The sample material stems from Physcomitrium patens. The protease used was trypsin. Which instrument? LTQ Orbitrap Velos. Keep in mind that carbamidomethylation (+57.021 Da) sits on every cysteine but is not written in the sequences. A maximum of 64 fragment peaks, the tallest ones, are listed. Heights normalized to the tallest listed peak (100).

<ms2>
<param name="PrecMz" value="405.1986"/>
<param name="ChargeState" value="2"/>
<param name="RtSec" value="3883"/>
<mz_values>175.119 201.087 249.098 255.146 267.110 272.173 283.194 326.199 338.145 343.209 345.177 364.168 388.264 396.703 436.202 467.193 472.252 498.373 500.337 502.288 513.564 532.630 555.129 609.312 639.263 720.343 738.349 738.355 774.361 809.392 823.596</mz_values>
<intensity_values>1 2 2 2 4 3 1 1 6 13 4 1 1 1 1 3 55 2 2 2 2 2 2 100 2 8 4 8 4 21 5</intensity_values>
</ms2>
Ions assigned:
m/z 175.119: y(1)
m/z 272.173: y(2)
m/z 343.209: y(3)
m/z 472.252: y(4)
m/z 609.312: y(5)
m/z 738.355: y(6)
m/z 201.087: b(2)
m/z 338.145: b(3)
m/z 467.193: b(4)
m/z 255.146: y(2)-NH3
m/z 720.343: y(6)-H2O
m/z 809.392: parent
m/z 249.098: int. EH-H2O
m/z 267.110: int. EH
Putative peptide: AEHEAPR
ID confidence: 99%
Modifications: none
Elemental formula: C33H52N12O12
Calculated monoisotopic mass: 808.3828 Da
Cleavages seen: 6 of 6
From protein: Uncharacterized protein (PHYPA_017481, A0A2K1JM83)
Residues: 13-19
Protein's organism: Physcomitrium patens